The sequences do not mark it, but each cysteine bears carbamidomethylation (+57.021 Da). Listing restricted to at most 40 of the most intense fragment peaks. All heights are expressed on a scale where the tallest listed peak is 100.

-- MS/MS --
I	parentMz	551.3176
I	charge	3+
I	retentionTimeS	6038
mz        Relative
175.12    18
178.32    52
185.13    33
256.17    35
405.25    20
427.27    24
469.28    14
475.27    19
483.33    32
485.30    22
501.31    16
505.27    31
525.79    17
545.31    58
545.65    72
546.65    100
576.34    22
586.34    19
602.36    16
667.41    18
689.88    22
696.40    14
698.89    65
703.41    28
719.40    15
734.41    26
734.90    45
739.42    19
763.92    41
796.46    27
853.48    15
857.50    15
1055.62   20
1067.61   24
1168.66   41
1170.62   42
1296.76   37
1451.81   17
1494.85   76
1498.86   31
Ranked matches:
* ALAPISPEGLTTQVVR (confidence 99%)
Calculated monoisotopic mass: 1650.9305 Da
Explained intensity: 59%
Backbone bonds with an ion: 10 of 15
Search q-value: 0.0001
Fragment annotation: 175.12 = y1+, 185.13 = b2+, 256.17 = b3+, 483.33 = c5+, 485.30 = z4+, 501.31 = y4+, 545.31 = p-H2O+++, 545.65 = p-NH3+++, 586.34 = z5+, 602.36 = y5+, 667.41 = c7+, 689.88 = y13-H2O++, 698.89 = y13++, 703.41 = y6+, 734.41 = y14++, 796.46 = c8+, 853.48 = c9+, 857.50 = z8+, 1067.61 = c11+, 1168.66 = c12+, 1170.62 = z11+, 1451.81 = z14+, 1494.85 = c15+

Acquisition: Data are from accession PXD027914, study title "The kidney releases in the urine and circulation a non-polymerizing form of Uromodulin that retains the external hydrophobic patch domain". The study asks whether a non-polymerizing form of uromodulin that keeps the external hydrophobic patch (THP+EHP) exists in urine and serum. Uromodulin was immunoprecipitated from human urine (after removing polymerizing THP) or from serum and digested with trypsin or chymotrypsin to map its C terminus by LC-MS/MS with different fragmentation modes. Recorded for this sample: organism: Homo sapiens; method: Orbitrap Fusion Lumos, trypsin digest, EThcD. Protease for the digest: trypsin. Fragmentation mode: EThcD.